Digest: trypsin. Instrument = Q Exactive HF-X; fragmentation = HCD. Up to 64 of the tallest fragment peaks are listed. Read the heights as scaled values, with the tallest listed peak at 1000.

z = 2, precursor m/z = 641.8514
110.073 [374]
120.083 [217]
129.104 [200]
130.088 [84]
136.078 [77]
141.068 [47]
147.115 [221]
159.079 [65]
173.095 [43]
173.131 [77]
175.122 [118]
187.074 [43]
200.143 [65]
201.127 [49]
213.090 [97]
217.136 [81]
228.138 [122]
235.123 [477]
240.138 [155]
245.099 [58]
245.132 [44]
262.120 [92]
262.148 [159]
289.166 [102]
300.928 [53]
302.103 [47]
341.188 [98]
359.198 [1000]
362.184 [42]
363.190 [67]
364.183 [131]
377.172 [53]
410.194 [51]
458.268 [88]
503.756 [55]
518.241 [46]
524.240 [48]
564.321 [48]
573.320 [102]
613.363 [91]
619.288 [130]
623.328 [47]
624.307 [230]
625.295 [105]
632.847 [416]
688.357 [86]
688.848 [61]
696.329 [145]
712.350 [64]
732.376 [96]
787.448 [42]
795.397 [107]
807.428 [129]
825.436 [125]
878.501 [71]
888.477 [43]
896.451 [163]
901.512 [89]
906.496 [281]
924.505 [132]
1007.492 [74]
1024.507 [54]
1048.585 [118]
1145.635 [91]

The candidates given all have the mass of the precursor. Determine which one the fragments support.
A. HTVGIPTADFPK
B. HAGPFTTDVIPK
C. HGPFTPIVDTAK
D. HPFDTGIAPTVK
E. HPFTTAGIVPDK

Candidate E, HPFTTAGIVPDK. Ion types: b and y; matched: 4 for A, 4 for B, 3 for C, 6 for D and 11 for E.

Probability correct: 99%
Fragment ions: y1 (147.115), y3 (359.198), y4 (458.268), y9 (901.512), y10 (1048.585), y11 (1145.635), y11^2 (573.320), b2 (235.123), b7 (712.350), b8 (825.436), b9 (924.505), y1-H2O (129.104), y1-NH3 (130.088), y3-H2O (341.188), y11-H2O^2 (564.321), b3-H2O (364.183), b8-H2O (807.428), b9-H2O (906.496), parent-H2O^2 (632.847), int. TA (173.095), int. PD (213.090), int. PF-CO (217.136), int. PF (245.132), immonium H (110.073), immonium F (120.083)